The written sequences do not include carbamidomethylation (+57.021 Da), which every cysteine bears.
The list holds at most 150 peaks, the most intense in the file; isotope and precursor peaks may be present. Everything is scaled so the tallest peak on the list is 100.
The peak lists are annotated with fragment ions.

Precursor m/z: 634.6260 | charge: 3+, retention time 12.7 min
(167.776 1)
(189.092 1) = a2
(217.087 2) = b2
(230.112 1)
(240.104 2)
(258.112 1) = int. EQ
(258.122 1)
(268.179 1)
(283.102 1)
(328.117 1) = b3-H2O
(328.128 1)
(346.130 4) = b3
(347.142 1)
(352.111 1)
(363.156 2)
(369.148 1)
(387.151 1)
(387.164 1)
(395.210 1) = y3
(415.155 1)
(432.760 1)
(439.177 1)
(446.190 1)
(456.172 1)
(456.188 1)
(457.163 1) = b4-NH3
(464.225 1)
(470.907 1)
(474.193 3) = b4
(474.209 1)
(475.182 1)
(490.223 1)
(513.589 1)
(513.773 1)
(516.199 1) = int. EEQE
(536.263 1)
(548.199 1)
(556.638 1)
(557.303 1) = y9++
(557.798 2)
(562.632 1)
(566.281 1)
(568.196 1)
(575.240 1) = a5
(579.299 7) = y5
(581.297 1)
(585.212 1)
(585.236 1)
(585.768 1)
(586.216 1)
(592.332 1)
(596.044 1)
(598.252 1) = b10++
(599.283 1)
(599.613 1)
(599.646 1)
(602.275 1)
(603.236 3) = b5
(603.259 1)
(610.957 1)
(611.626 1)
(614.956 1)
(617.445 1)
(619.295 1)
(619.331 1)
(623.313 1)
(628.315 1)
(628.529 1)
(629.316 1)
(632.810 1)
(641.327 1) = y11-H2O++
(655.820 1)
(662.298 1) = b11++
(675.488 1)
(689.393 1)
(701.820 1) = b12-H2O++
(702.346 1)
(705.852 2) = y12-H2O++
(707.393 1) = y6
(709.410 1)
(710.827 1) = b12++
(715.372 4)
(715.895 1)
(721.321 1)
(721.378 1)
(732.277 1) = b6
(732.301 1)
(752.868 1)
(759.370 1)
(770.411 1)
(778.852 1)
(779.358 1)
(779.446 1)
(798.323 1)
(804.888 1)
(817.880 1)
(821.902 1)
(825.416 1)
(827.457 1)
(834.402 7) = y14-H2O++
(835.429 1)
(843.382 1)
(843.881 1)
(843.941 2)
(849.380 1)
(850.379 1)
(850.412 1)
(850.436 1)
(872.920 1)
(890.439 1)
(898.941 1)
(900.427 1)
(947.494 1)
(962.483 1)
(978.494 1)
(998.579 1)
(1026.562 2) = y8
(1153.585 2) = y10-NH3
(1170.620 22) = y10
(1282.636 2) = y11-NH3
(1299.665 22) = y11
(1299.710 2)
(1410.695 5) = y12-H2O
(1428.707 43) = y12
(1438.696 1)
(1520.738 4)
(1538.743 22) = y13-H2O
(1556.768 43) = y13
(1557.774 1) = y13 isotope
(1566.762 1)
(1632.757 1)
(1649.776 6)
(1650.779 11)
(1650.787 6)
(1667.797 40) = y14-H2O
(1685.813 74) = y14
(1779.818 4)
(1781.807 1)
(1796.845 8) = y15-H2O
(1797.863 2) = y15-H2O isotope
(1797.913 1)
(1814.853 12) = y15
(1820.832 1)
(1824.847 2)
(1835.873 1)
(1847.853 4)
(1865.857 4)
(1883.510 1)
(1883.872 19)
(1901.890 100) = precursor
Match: SEEQEEGSYRKPSYGR, very high, 99%
Modifications: none; Monoisotopic mass: 1900.8551 Da; Error: +0.5 ppm; Matched intensity: 77%; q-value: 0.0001; Protein: Uncharacterized protein At5g39570 (At5g39570, Q9FKA5); Precursor neutral mass: 1900.856 Da; Order not shown by the fragments: Y9-R10, Y14-R16

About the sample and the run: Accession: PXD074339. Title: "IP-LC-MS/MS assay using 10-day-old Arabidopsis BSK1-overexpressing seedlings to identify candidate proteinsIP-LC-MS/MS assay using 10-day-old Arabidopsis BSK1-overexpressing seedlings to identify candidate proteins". The sample was prepared from Arabidopsis thaliana. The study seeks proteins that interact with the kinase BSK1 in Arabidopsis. Recorded for this sample: material: seedlings; time: 10 days; extract: anti-GFP immunoprecipitation. Protease: trypsin. Mass spectrometer: timsTOF Pro. Fragmentation method: CID.